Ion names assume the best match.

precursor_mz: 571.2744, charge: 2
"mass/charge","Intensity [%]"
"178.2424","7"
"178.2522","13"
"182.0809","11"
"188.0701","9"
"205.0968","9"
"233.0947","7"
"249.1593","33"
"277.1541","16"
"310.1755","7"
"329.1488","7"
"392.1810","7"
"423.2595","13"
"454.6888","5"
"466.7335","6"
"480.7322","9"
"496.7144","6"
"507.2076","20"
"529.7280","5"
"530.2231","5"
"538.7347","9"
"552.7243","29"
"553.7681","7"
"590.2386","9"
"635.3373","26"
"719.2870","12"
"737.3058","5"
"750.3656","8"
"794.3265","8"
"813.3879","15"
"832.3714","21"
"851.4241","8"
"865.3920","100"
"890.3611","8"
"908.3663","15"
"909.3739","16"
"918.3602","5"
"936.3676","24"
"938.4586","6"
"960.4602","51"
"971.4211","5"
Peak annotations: 182.0809 y1 +Y, 310.1755 y2 +K, 423.2595 y3 +L, 635.3373 y5 +PD, 750.3656 y6 +D, 865.3920 y7 +D, 277.1541 b2 +YL, 392.1810 b3 +D, 507.2076 b4 +D, 719.2870 b6 +PD, 832.3714 b7 +L, 960.4602 b8 +K, 480.7322 b8^2, 249.1593 a2
Proposed peptides:
1. YLDDPDLKY - 0.99
Mods: none
Molecular formula: C53H76N10O18
Theoretical neutral mass: 1140.5339 Da
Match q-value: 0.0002
Observed mass: 1140.534 Da
Another precursor seems to contribute: MTNGFHM[Oxidation]TW, 2+, precursor 570.73. Ions: 205.0968 y1, 233.0947 b2, 590.2386 y4, 737.3058 y5, 794.3265 y6, 908.3663 y7, 936.3676 b8

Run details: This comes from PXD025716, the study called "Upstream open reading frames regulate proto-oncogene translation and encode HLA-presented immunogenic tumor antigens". The sample originates from Homo sapiens. Recorded for this sample: material: CD34-enriched hematopoietic progenitor cells from mobilized blood; clinical group: benign (no hematological malignancy); extract: HLA class I peptides (W6/32 immunoaffinity); method: nano-LC-MS/MS, Orbitrap Fusion Lumos, CID, positive. Enzyme field: none; sample not digested. Method used for fragmentation: CID.